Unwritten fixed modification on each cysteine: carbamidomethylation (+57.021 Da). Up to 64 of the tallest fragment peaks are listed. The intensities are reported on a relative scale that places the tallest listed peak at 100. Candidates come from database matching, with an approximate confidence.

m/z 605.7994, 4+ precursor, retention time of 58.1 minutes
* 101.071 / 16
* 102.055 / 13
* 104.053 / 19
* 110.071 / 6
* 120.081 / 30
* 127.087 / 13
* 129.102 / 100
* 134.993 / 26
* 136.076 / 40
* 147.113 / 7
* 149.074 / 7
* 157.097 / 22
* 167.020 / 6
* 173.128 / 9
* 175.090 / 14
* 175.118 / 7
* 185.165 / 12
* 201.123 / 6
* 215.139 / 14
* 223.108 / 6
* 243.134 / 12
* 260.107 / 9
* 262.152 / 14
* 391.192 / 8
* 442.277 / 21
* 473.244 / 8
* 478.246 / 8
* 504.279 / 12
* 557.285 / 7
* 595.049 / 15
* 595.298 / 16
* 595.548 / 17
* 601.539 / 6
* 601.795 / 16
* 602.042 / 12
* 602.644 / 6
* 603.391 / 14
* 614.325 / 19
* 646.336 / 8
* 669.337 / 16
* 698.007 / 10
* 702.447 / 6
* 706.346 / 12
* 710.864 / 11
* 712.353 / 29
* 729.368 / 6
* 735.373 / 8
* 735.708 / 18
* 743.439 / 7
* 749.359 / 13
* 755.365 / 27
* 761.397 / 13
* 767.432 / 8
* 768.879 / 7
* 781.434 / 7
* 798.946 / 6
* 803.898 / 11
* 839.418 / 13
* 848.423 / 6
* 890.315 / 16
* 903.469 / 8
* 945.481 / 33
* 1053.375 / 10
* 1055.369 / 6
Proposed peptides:
- [Carbamyl]-LEEAEKAADESERGMKVIESR (confidence 99%)
Molecular formula: C98H166N30O39S; Error: +1.5 ppm; Explained intensity: 40%; Backbone bonds with an ion: 11 of 20; Source protein: Tropomyosin alpha-1 chain (TPM1, P09493); Species: Homo sapiens; Order taken from the database: A4-E5, A8-D9, E10-V17
Peak assignments: y1 = 175.118 | y2 = 262.152 | y3 = 391.192 | y4 = 504.279 | y12(2+) = 710.864 | y14(2+) = 803.898 | y15(2+) = 839.418 | y16(2+) = 903.469 | y16(3+) = 602.644 | y18(3+) = 669.337 | y19(3+) = 712.353 | y20(3+) = 755.365 | b1 = 157.097 | b20(3+) = 749.359 | a1 = 129.102 | precursor-NH3(4+) = 601.539 | Imm-E = 102.055 | Imm-M = 104.053 | precursor-NH3(4+) 13C = 601.795 | precursor-NH3(4+) 13C2 = 602.042

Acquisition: The sample was taken from Homo sapiens. Sample conditions: run type: fraction series; material: ureter tissue; clinical group: healthy; extract: whole tissue protein extract, OFFGel isoelectric focusing prefractionation, tryptic digest; method: Q Exactive, 120 min reversed-phase gradient, DDA; fraction: OFFGel fraction 2. Digestion was done with trypsin. Note that fragmentation was by HCD.